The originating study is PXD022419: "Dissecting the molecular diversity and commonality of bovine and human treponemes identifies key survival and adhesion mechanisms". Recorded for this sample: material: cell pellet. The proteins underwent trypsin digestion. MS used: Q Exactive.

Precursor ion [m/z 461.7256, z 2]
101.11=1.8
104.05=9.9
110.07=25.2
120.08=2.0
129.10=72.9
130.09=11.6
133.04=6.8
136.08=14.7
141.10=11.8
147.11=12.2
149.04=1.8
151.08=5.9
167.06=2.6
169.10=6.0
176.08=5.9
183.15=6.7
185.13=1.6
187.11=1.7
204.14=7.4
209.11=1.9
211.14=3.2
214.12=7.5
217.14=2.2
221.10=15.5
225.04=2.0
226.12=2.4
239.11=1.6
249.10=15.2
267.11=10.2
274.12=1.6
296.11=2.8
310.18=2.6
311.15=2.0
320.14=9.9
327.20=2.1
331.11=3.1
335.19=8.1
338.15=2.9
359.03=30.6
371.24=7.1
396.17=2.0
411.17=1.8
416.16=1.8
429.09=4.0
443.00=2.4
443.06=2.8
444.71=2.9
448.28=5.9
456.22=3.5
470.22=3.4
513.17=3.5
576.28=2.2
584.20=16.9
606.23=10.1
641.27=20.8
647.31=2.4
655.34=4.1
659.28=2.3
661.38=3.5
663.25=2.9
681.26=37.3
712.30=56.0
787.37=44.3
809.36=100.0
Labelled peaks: 147.11 -> y1 +K, 204.14 -> y2 +G, 641.27 -> y5 +YHD[+21.9819], 712.30 -> y6 +A, 809.36 -> y7 +P, 211.14 -> b2 +LP, 129.10 -> y1-H2O, 130.09 -> y1-NH3, 187.11 -> y2-NH3, 396.17 -> y7-H2O²⁺, 183.15 -> a2, 606.23 -> int PAYHD[+21.9819], 663.25 -> int PAYHD[+21.9819]G, 101.11 -> Imm-K, 110.07 -> Imm-H, 136.08 -> Imm-Y
Proposed peptide: LPAYHDGK with a sodium ion in place of a proton (+21.982 Da); the site is not settled
Posterior probability: 0.90
Runners-up: none in contention
Protein: Alkyl hydroperoxide reductase C (ahpC, A0A0B7GXQ1) | Residues: 16-23